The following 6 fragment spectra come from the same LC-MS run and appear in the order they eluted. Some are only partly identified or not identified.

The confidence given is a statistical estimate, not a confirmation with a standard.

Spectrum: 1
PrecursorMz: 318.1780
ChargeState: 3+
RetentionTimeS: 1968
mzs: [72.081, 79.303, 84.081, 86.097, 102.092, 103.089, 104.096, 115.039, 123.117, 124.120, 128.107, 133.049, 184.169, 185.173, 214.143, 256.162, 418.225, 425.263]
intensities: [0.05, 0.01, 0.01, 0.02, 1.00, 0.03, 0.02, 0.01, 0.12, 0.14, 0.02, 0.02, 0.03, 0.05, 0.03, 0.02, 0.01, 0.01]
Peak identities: 72.081 = imm(V); 86.097 = imm(L/I); 418.225 = y7-H2O++; 425.263 = y3
What it could be:
1. VEAEVHRL (tentative)
Precursor neutral mass: 951.512 Da

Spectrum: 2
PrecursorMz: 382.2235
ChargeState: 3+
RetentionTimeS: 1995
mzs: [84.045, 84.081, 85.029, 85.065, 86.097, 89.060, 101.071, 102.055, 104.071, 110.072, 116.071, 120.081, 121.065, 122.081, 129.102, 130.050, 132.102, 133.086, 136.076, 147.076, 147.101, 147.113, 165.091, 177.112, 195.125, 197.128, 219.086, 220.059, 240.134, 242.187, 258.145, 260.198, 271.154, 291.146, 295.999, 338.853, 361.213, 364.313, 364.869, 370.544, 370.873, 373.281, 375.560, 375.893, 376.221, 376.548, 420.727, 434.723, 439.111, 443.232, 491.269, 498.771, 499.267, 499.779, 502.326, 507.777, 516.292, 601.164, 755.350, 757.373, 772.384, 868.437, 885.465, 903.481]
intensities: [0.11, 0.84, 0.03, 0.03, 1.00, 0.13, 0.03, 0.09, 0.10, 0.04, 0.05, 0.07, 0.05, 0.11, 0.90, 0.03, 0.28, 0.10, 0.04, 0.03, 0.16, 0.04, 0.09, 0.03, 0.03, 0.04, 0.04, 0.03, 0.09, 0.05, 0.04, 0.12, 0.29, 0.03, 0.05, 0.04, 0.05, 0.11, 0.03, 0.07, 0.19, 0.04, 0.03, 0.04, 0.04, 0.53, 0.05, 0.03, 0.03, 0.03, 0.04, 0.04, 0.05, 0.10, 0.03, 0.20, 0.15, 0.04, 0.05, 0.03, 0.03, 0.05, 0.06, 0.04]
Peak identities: 84.045 = imm(E-H2O); 84.081 = imm(K-NH3); 86.097 = imm(L/I); 101.071 = imm(Q); 102.055 = imm(E); 121.065 = b2-NH3++; 132.102 = y1; 240.134 = b2-H2O; 242.187 = y2-H2O; 258.145 = b2; 260.198 = y2; 373.281 = y3; 376.221 = p-H2O+++; 376.548 = p-NH3+++; 434.723 = b7-NH3++; 443.232 = b7++; 498.771 = b8-NH3++; 499.779 = y8-H2O++; 502.326 = y4; 755.350 = b6-NH3; 772.384 = b6; 868.437 = b7-NH3; 885.465 = b7
What it could be:
1. KEKEQEIKL (firm)
Elemental formula: C50H89N13O17; Cleavages seen: 5 of 8; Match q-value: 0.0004; Taxon: Homo sapiens; Precursor neutral mass: 1143.649 Da

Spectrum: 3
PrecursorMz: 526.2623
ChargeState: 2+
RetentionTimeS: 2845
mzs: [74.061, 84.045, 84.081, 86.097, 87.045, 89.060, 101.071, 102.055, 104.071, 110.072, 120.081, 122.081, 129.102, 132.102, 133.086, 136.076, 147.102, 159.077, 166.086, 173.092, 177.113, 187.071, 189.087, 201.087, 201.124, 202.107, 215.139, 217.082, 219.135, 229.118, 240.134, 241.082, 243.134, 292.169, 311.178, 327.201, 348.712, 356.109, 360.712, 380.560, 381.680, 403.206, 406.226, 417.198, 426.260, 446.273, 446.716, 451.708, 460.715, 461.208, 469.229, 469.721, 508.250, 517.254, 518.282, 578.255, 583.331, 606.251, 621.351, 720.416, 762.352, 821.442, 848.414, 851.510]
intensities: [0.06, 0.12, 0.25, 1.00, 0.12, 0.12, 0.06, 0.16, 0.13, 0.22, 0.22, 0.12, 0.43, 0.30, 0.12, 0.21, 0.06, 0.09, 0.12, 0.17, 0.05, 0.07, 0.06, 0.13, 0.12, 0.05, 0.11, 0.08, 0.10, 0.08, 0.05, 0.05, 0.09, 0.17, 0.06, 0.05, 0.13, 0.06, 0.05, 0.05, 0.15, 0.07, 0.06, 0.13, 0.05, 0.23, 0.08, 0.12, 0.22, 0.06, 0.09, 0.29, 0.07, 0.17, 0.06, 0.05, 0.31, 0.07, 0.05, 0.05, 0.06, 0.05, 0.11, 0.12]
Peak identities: 84.045 = a1; 86.097 = imm(L/I); 101.071 = imm(Q); 102.055 = imm(E); 110.072 = imm(H); 132.102 = y1; 159.077 = AS internal; 201.124 = y2-H2O; 219.135 = y2; 229.118 = DL internal; 241.082 = b2; 292.169 = y5++; 348.712 = y6++; 356.109 = b3; 381.680 = b6++; 406.226 = y7++; 417.198 = b7++; 446.273 = y4; 451.708 = b8-H2O++; 460.715 = b8++; 517.254 = p-H2O++; 578.255 = a5; 583.331 = y5; 606.251 = b5; 762.352 = b6
What it could be:
1. (-17.03)-QEDLHRASL (firm)
Elemental formula: C44H70N14O16; Cleavages seen: 7 of 8; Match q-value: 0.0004; Taxon: Homo sapiens; Precursor neutral mass: 1050.510 Da

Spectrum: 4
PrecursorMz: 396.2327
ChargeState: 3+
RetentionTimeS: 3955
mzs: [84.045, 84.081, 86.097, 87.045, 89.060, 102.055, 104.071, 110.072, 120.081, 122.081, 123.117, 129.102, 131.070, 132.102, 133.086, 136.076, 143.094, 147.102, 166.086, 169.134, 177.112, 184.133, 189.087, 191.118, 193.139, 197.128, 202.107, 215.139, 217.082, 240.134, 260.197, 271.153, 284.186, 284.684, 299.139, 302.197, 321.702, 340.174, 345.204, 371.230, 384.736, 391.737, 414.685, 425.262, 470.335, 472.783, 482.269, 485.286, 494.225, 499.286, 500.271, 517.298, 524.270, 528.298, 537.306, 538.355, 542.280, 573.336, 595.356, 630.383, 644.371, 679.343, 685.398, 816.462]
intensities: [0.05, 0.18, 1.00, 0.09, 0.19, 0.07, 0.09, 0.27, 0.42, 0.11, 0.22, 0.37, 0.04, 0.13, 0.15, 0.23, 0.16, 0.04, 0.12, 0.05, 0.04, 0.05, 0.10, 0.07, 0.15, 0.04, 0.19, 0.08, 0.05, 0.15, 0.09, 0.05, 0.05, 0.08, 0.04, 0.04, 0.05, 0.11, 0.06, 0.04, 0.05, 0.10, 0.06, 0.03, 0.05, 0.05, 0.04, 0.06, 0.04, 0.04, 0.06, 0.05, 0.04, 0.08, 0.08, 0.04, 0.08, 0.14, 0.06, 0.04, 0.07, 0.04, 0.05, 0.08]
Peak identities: 84.045 = imm(E-H2O); 84.081 = imm(K-NH3); 86.097 = imm(L/I); 102.055 = imm(E); 132.102 = y1; 177.112 = b3-H2O++; 215.139 = a2; 260.197 = y2; 371.230 = b3; 472.783 = y7++; 499.286 = y4-H2O; 500.271 = y4-NH3; 517.298 = y4; 528.298 = b8++; 537.306 = y8++; 630.383 = y5; 816.462 = y6
What it could be:
1. LEKWIQEKL (firm)
Elemental formula: C56H91N13O15; Cleavages seen: 7 of 8; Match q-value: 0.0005; Taxon: Homo sapiens; Precursor neutral mass: 1185.676 Da

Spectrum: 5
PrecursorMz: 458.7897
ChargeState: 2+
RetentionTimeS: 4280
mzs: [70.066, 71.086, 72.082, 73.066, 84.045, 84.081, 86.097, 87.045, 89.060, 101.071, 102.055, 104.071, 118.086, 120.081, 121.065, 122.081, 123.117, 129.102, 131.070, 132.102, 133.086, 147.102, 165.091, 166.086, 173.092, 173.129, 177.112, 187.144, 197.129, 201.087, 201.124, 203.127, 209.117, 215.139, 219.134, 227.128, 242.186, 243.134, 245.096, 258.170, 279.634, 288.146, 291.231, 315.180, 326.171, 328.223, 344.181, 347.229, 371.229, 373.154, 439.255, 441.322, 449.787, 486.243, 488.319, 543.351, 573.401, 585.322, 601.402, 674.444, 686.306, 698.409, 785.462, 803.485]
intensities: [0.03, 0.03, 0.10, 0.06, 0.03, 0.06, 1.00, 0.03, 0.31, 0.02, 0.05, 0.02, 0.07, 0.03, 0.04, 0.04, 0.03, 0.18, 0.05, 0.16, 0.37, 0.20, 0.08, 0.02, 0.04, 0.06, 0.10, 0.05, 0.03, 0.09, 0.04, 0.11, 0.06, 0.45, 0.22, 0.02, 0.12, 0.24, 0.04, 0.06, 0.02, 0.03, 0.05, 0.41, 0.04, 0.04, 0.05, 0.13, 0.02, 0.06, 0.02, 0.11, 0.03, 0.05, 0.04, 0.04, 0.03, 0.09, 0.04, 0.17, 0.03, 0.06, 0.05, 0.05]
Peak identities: 84.045 = imm(E-H2O); 84.081 = imm(K-NH3); 86.097 = imm(L/I); 102.055 = imm(E); 132.102 = y1; 201.124 = y2-H2O; 215.139 = a2; 219.134 = y2; 242.186 = IK internal; 243.134 = b2; 326.171 = b3-H2O; 328.223 = TII internal; 344.181 = b3; 347.229 = y3; 439.255 = b4-H2O; 449.787 = p-H2O++; 573.401 = y5; 674.444 = y6; 803.485 = y7
What it could be:
1. LETIIKSL (good)
2. LTELLKSL (speculative)
The evidence is split between these peptides.
Elemental formula: C42H77N9O13; Cleavages seen: 6 of 7; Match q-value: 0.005; Taxon: Homo sapiens; Precursor neutral mass: 915.565 Da

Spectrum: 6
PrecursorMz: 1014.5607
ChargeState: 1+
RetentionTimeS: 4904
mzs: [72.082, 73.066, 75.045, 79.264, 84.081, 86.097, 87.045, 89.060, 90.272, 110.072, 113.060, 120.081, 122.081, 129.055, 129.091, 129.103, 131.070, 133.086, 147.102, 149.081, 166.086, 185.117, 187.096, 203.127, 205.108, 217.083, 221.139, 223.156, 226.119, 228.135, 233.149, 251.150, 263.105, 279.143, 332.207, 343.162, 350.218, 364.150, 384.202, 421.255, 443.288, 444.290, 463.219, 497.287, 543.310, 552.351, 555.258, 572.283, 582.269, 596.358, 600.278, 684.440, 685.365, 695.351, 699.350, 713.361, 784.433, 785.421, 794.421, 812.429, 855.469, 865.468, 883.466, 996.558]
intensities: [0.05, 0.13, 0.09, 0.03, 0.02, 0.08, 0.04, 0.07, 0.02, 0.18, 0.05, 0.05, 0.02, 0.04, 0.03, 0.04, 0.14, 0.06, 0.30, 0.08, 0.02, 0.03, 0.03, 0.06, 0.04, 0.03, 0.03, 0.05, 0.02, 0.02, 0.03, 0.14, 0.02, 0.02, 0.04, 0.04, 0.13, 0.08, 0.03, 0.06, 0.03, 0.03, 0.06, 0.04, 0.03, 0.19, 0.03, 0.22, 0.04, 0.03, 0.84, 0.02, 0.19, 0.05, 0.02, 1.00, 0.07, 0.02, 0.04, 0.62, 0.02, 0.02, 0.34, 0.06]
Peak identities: 72.082 = imm(V); 86.097 = imm(L/I); 110.072 = imm(H); 120.081 = imm(F); 217.083 = b2; 223.156 = HI-CO internal; 251.150 = HI internal; 350.218 = VHI internal; 364.150 = b3; 384.202 = FVH internal; 421.255 = HIVA internal; 463.219 = b4; 497.287 = FVHI internal; 552.351 = y5; 572.283 = a5; 582.269 = b5-H2O; 600.278 = b5; 685.365 = a6; 695.351 = b6-H2O; 713.361 = b6; 784.433 = a7; 794.421 = b7-H2O; 812.429 = b7; 855.469 = a8; 883.466 = b8; 996.558 = p-H2O
What it could be:
1. SEFVHIVAI (firm)
Elemental formula: C48H75N11O13; Cleavages seen: 7 of 8; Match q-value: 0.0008; Taxon: Homo sapiens; Precursor neutral mass: 1013.553 Da

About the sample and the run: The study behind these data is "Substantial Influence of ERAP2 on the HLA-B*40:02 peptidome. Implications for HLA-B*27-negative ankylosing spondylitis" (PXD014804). The sample was prepared from Homo sapiens. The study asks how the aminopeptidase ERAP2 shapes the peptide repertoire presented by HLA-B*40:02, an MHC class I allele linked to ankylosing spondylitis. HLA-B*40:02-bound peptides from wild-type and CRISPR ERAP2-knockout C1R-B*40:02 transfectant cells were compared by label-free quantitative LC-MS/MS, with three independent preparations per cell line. The sample: strain: HMy2.C1R transfected with HLA-B*40:02; material: B lymphoblastoid cells; extract: HLA class I-bound peptides (W6/32 immunoaffinity, acid elution). Was there a digestion step? No, the peptides were measured without protease treatment. Tandem mass spectra were obtained on Q Exactive by means of HCD fragmentation.